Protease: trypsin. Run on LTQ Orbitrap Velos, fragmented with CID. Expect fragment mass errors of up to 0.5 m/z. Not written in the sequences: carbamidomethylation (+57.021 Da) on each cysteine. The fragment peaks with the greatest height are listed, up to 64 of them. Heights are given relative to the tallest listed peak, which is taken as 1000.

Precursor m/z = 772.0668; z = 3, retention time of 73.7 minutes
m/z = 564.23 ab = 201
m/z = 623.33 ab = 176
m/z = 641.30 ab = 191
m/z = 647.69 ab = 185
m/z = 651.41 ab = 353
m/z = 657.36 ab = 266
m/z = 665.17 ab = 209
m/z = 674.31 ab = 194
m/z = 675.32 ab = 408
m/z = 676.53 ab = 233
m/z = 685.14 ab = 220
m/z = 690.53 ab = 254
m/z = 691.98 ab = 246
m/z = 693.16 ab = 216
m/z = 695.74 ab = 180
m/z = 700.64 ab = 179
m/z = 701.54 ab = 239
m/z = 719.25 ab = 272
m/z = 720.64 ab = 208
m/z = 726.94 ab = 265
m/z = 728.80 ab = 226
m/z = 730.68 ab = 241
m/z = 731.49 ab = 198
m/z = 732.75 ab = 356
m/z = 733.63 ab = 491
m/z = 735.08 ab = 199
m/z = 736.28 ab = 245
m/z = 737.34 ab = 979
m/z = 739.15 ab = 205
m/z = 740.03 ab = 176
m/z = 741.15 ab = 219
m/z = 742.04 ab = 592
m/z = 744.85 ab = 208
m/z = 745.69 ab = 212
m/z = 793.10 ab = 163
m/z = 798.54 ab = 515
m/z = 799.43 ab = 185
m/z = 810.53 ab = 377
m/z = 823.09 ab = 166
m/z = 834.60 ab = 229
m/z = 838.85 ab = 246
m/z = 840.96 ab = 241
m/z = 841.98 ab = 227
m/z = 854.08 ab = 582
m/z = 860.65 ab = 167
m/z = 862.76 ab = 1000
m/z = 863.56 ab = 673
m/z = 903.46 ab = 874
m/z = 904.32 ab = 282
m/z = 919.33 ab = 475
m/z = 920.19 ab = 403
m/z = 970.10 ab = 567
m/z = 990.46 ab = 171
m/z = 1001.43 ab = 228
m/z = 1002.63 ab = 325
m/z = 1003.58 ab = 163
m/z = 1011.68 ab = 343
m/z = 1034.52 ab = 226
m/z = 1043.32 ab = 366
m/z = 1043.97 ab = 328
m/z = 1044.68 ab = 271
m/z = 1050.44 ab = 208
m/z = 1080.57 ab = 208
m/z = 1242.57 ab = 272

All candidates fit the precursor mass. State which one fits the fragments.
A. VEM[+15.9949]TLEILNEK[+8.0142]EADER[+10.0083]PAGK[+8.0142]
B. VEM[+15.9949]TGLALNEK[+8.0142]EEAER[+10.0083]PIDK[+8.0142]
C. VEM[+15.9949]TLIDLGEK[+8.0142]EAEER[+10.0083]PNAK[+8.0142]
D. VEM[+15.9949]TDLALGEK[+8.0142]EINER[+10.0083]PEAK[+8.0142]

Answer A: VEM[+15.9949]TLEILNEK[+8.0142]EADER[+10.0083]PAGK[+8.0142]. b and y ions matched in the spectrum: 13 for A, 10 for B, 9 for C and 7 for D.

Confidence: secure, 99%
Ion assignments: {"657.36": "y6-H2O", "675.32": "y6", "719.25": "b6", "742.04": "y13^2", "798.54": "y14^2", "862.76": "y15^2", "919.33": "y16^2", "970.10": "y17^2", "990.46": "y9", "1043.97": "y18^2", "1080.57": "b19^2"}